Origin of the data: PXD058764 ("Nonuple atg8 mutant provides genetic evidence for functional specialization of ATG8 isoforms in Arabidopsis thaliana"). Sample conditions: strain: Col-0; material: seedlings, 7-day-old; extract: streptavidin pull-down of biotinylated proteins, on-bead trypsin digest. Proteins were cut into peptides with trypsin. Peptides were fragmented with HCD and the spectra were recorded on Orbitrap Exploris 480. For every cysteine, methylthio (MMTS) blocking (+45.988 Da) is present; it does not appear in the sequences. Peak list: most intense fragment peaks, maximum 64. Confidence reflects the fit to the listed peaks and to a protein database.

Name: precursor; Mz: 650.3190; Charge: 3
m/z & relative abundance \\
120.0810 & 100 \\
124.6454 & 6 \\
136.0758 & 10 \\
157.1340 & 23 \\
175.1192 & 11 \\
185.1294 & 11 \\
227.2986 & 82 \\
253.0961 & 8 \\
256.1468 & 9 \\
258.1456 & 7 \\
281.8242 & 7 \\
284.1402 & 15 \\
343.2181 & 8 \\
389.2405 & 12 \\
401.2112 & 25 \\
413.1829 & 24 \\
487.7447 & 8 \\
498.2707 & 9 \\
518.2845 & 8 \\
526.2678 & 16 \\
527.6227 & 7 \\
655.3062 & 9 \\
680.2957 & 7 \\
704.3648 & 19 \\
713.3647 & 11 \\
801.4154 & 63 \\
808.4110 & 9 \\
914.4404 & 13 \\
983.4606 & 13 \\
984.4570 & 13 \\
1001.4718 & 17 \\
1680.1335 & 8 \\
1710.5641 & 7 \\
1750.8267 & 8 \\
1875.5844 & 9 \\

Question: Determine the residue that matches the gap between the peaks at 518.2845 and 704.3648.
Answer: Measured gap 186.0803 versus residue mass 186.0793: a match to tryptophan (W).

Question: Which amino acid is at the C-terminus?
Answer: The residue is lysine (K).

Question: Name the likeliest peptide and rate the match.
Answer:
1) LALYHDSNSFPWEIEK | 99%

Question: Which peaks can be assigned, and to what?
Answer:
120.0810	imm F
136.0758	imm Y
157.1340	a2
185.1294	b2
253.0961	int(HD)
256.1468	int(PW-CO)
258.1456	y2-H2O
284.1402	int(PW)
389.2405	y3
401.2112	y6(2+)
413.1829	int(PWE)
518.2845	y4
526.2678	int(PWEI)
704.3648	y5
713.3647	b6
801.4154	y6
914.4404	b8
983.4606	b9-H2O
984.4570	b9-H2O M+1
1001.4718	b9